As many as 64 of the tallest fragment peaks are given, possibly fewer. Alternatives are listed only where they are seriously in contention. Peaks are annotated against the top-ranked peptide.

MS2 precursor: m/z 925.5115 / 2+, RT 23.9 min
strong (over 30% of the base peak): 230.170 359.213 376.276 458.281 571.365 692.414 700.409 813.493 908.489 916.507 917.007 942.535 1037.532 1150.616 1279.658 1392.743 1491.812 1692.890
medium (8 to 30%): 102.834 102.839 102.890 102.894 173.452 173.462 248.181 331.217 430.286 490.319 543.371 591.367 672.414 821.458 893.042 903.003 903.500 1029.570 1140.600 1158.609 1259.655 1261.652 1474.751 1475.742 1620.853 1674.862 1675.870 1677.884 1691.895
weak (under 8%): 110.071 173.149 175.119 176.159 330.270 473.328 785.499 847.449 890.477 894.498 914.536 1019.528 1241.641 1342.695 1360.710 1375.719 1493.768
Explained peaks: 230.170 tag ion, 700.409 b4, 458.281 b2, 359.213 b1, 917.007 precursor-NH3²⁺, 571.365 b3, 908.489 y6, 1279.658 y9, 1150.616 y8, 942.535 b6, 916.507 precursor-H2O²⁺, 1392.743 y10, 1037.532 y7, 813.493 b5, 692.414 y4, 376.276 y1, 1491.812 y11, 591.367 y3, 490.319 y2, 1158.609 b8, 430.286 a2, 331.217 a1, 821.458 y5, 1029.570 b7, 1259.655 b9, 1475.742 b11 iso1, 1261.652 y9-H2O, 1474.751 b11, 672.414 a4, 1140.600 b8-H2O, 543.371 a3, 785.499 a5, 1360.710 b10, 1019.528 y7-H2O, 1342.695 b10-H2O, 914.536 a6, 890.477 y6-H2O, 1241.641 b9-H2O, 1375.719 y10-NH3
Candidate peptides:
1) [+229.1629]-EVIELESETTNK[+229.1629]: confident
Modifications: a TMT 6/10/11-plex tag on the N-terminus and a TMT 6/10/11-plex tag on K12
Error: -0.1 ppm
Matched intensity: 79%
Bonds covered: 11 of 11
Taxon: Homo sapiens

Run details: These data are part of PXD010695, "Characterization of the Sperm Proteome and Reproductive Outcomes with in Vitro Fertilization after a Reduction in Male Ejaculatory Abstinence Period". Organism(s): Homo sapiens. Sample details: material: sperm from semen; clinical group: normal. Proteins were cut into peptides with trypsin. These are HCD spectra acquired on Orbitrap Fusion.